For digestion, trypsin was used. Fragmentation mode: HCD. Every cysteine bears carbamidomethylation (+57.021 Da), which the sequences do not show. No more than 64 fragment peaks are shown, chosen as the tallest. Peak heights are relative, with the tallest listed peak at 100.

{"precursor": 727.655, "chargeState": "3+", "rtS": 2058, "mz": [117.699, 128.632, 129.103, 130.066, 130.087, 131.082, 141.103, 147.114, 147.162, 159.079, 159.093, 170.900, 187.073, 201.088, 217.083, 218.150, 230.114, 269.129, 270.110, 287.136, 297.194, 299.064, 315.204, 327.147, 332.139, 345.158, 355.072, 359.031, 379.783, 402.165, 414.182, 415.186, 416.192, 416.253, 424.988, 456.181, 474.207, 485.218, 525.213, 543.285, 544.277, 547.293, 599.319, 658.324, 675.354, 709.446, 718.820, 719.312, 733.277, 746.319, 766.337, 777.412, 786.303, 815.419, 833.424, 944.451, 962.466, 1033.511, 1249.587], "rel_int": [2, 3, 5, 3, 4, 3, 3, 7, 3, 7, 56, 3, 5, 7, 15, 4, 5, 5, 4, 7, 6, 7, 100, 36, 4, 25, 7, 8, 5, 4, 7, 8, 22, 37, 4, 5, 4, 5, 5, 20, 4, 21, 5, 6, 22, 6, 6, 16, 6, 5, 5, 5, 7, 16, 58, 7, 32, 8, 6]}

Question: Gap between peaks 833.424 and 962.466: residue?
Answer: gap=129.042; residue=glutamate (E); residue mass=129.043

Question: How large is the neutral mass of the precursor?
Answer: Result 2179.943 Da; calc: (m/z − 1.00728) × 3.

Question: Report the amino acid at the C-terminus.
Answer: Lysine, symbol K.

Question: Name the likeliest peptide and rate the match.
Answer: ASWASENGETDAEGTQMTPAK (prob. 99%)

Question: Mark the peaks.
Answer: y1-H2O 129.103; y1-NH3 130.087; a2 131.082; y1 147.114; b2 159.079; Imm-W 159.093; internal GE 187.073; internal AE 201.088; internal SE 217.083; y2 218.150; internal TQ 230.114; internal GTQ 287.136; y3-H2O 297.194; y3 315.204; b3-H2O 327.147; b3 345.158; internal ASEN 402.165; b4 416.192; y4 416.253; b5-H2O 485.218; y5 547.293; y6-NH3 658.324; y6 675.354; b7 746.319; y15-H2O++ 766.337; b8-NH3 786.303; y8-H2O 815.419; y8 833.424; y9-H2O 944.451; y9 962.466; y10 1033.511; y12 1249.587